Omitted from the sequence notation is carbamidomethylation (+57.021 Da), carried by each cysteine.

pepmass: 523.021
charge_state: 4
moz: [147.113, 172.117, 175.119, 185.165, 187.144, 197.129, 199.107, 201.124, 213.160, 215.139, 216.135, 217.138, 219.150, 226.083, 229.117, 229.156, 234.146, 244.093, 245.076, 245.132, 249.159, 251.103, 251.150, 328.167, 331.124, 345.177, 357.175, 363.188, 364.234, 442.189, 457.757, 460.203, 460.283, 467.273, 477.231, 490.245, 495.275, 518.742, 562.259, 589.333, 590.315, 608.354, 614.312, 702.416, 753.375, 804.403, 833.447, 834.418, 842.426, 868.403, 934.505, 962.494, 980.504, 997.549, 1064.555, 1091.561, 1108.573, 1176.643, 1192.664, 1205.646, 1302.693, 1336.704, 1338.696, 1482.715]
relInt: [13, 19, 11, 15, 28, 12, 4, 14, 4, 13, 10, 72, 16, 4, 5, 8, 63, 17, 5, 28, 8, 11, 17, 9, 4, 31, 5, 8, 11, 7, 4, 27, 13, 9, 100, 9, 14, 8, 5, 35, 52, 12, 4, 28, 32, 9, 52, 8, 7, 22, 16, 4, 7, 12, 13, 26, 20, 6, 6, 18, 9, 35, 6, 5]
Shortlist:
* MILHLKDEQLDYLNESK (confidence 99%)
Calculated monoisotopic mass: 2088.0561 Da | Backbone bonds with an ion: 11 of 16 | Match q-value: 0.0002 | Protein match: Histidine kinase/HSP90-like ATPase domain-containing protein (SMACR_04445, A0A8S8ZWW4) | Residues: 174-190 | Taxon: Sordaria macrospora | Observed mass: 2088.055 Da | Stretches of unproven order: M1-I2, L3-H4, K6-Q9
Ions assigned: y1 (147.113), LD-CO internal (201.124), y2-H2O (216.135), a2 (217.138), NE-H2O internal (226.083), LD internal (229.117), y2 (234.146), NE internal (244.093), DE internal (245.076), b2 (245.132), LH internal (251.150), NES internal (331.124), y3-H2O (345.177), QLD internal (357.175), y3 (363.188), ILH internal (364.234), y4-NH3 (460.203), y4 (477.231), b4 (495.275), y5 (590.315), b5 (608.354), y6 (753.375), y7 (868.403), b9-NH3 (1091.561), b9 (1108.573), b11 (1336.704), b12-NH3 (1482.715)

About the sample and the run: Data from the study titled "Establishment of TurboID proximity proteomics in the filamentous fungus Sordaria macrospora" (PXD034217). The sample derives from Sordaria macrospora. Recorded for this sample: material: mycelium; medium: Sordaria Westergaard's medium with 50 nM biotin and 40 mg/L arginine; time: 4 days growth; treatment: biotin boost 10 µM, 30 min; extract: biotin affinity purification (Strep-Tactin). Proteolytic enzyme: trypsin. Acquisition instrument: Q Exactive HF. Where isotope peaks gave a fragment's charge, it was converted to its singly charged m/z.